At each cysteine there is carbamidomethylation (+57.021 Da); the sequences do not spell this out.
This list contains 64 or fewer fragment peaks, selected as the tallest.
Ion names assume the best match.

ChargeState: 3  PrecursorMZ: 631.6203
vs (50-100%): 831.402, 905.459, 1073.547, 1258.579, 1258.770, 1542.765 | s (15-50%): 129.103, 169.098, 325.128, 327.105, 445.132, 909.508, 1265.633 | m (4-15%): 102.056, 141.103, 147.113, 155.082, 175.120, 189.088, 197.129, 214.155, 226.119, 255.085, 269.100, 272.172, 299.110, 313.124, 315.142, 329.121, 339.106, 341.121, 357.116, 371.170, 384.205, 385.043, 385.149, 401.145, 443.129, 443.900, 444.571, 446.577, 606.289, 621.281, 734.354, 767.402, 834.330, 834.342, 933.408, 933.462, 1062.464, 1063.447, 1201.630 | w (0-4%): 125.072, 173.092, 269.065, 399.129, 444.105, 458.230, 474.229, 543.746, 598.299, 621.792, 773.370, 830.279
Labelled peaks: y9 (831.402) | y1-H2O (129.103) | y6 (606.289) | b9 (1062.464) | b7 (834.342) | y9-CH4SO (767.402) | y1 (147.113) | y8 (734.354) | imm. E (102.056) | b8 (933.408)
Proposed sequence: M(ox)TARDQDVEPGAPSM(ox)GAK (0.90)
Protein's organism: Mus musculus

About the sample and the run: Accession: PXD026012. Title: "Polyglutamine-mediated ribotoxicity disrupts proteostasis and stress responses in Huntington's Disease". The study's record names Homo sapiens and Mus musculus. Sample details: method: HCD, Orbitrap MS/MS peak list (MaxQuant). The proteins had been digested by trypsin. Note that fragments of known charge are reported as if singly charged.